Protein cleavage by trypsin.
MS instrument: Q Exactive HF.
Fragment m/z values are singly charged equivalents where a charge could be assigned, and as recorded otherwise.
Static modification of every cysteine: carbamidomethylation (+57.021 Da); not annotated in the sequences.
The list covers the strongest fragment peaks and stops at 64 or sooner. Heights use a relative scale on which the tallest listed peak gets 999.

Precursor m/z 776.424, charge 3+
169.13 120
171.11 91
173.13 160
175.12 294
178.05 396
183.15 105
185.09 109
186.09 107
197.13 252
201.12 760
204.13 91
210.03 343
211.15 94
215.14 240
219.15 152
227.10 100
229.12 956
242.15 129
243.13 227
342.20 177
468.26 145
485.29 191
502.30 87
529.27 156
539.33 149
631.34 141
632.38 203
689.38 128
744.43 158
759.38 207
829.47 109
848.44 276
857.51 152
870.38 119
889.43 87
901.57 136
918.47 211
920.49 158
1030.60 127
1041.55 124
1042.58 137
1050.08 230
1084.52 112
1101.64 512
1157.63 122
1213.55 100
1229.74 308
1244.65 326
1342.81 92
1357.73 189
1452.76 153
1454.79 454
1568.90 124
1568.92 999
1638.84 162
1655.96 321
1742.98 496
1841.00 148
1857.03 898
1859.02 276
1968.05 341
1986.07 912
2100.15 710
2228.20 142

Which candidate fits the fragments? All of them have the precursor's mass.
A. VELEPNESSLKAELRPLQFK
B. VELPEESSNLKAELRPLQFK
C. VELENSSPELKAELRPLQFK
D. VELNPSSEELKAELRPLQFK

C fits best. Matching the b and y ions to the spectrum gives 13 for A, 12 for B, 15 for C and 12 for D.

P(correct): 99%
Fragment annotation:
int. PL-CO: 183.15
int. SP: 185.09
a2: 201.12
int. PL: 211.15
int. EL-CO: 215.14
int. PE: 227.10
b2: 229.12
int. LQ: 242.15
int. EL: 243.13
b3: 342.20
y5: 632.38
y7: 901.57
y8: 1030.60
y18^2: 1050.08
y9: 1101.64
y10: 1229.74
y11: 1342.81
y13: 1568.92
y14: 1655.96
y15: 1742.98
y16: 1857.03
y17-H2O: 1968.05
y17: 1986.07
y19: 2228.20